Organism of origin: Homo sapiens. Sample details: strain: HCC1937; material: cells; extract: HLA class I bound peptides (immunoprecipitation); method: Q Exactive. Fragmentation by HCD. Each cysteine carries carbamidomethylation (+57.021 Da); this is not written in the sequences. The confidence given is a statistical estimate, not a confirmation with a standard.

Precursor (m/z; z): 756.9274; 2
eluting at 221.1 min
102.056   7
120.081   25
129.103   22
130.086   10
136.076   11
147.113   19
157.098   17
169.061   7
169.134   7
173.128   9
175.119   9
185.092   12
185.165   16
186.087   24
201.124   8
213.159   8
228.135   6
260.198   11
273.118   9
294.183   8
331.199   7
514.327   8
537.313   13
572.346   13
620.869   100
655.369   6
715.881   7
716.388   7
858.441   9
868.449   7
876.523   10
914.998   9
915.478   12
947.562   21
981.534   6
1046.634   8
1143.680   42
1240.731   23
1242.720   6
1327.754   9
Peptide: GQSPPVAEFNLLLK [firm]
Calculated mass: 1511.8348 Da; Share of listed intensity explained: 72%; Cleavages seen: 8 of 13; Species: Homo sapiens
Annotated peaks: 102.056 imm E | 120.081 imm F | 129.103 y(1)-18 | 130.086 y(1)-17 | 147.113 y(1) | 157.098 int SP-28 | 169.061 b(2)-17 | 185.092 int SP | 186.087 b(2) | 228.135 int NL | 260.198 y(2) | 273.118 b(3) | 294.183 int PPV | 572.346 y(10)^2 | 620.869 y(11)^2 | 655.369 y(12)-18^2 | 876.523 y(7) | 947.562 y(8) | 1046.634 y(9) | 1143.680 y(10) | 1240.731 y(11) | 1327.754 y(12)